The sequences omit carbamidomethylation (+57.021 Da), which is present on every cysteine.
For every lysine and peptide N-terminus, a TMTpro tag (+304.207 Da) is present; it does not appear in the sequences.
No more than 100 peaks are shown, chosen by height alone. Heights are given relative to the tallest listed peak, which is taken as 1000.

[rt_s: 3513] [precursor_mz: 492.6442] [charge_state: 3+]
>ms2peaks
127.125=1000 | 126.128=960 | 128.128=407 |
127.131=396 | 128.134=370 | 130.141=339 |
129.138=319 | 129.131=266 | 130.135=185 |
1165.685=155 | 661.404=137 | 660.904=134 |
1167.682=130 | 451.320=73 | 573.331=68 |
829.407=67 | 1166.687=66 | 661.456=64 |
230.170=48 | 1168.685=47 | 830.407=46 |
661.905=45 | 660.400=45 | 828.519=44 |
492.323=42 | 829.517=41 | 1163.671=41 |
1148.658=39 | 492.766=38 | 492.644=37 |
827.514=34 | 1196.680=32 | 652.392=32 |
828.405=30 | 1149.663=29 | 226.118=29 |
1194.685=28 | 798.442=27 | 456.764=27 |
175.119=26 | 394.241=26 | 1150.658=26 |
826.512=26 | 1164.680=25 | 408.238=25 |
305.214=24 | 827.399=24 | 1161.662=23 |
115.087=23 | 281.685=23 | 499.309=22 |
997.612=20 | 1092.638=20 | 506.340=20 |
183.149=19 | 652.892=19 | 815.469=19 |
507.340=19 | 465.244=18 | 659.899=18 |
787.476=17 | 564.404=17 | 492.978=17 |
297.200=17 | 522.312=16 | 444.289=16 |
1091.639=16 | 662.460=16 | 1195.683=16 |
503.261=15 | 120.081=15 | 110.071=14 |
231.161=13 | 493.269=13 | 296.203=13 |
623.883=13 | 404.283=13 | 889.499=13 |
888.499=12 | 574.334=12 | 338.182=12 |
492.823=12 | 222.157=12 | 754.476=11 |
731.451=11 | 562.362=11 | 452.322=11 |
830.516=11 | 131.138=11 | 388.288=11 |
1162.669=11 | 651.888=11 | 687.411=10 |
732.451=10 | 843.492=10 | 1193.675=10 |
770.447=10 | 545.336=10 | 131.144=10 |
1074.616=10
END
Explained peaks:
- reporter ion, 126.128
- reporter ion, 127.125
- reporter ion, 127.131
- reporter ion, 128.128
- reporter ion, 128.134
- reporter ion, 129.131
- reporter ion, 129.138
- reporter ion, 130.135
- reporter ion, 130.141
- reporter ion, 131.138
- reporter ion, 131.144
- b1(2+), 231.161
- cleaved tag, 305.214
- b4(2+), 408.238
- y1, 451.320
- y1 isotope, 452.322
- b5(2+), 456.764
- precursor(3+), 492.644
- precursor(3+) isotope, 492.978
- a2, 562.362
- y2, 564.404
- b2-NH3, 573.331
- b2-NH3 isotope, 574.334
- y3, 661.456
- y3 isotope, 662.460
- b3, 687.411
- a4, 787.476
- b4-NH3, 798.442
- b4, 815.469
Candidates, best first:
- REPQPIK, 0.99
Modified residues: only the fixed ones
Precursor mass error: -0.6 ppm
Backbone bonds with an ion: 5 of 6
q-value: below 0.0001
Protein: Titin (TTN, Q8WZ42)
Protein's organism: Homo sapiens
Observed mass: 1474.911 Da
Residues whose order the peaks leave open: E2-P3

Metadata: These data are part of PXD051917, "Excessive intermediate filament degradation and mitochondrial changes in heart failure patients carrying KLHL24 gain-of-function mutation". The sample is from Homo sapiens. Protein digestion was performed with trypsin. Acquired on Orbitrap Exploris 480 with HCD.